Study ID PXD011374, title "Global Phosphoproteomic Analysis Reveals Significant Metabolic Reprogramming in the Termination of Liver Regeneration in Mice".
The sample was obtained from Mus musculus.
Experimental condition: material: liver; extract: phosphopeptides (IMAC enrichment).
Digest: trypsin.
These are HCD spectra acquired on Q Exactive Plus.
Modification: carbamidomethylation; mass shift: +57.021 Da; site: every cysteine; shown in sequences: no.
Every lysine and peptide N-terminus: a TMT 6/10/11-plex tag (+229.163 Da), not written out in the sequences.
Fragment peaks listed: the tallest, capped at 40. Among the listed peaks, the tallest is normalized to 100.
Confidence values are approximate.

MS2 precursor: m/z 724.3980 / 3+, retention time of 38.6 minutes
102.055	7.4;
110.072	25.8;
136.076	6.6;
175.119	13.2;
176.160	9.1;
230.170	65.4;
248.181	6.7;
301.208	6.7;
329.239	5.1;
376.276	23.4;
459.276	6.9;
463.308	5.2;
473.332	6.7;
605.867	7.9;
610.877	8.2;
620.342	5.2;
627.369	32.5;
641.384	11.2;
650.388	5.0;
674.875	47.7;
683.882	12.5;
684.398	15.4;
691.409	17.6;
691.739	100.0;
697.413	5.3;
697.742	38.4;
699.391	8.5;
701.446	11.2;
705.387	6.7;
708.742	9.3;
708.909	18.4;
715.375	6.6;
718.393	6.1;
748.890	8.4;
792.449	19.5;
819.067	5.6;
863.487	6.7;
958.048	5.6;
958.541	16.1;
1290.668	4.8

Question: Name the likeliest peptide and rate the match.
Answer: ASAVS[Phospho]PEKAPMTSK
Estimated confidence: 0.99
Close rivals: none

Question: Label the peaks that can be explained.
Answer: 102.06 is immonium E, 230.17 is whole tag, 301.21 is b1, 376.28 is y1, 459.28 is b3, 463.31 is y2, 605.87 is b8-H3PO4++, 610.88 is y7++, 627.37 is b5-H3PO4, 641.38 is b9-H3PO4++, 691.74 is precursor-H3PO4+++, 718.39 is precursor-H2O+++, 792.45 is y5, 863.49 is y6

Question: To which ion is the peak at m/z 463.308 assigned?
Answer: The m/z 463.308 peak is y2, meaning the last 2 residues (SK), charge 1+.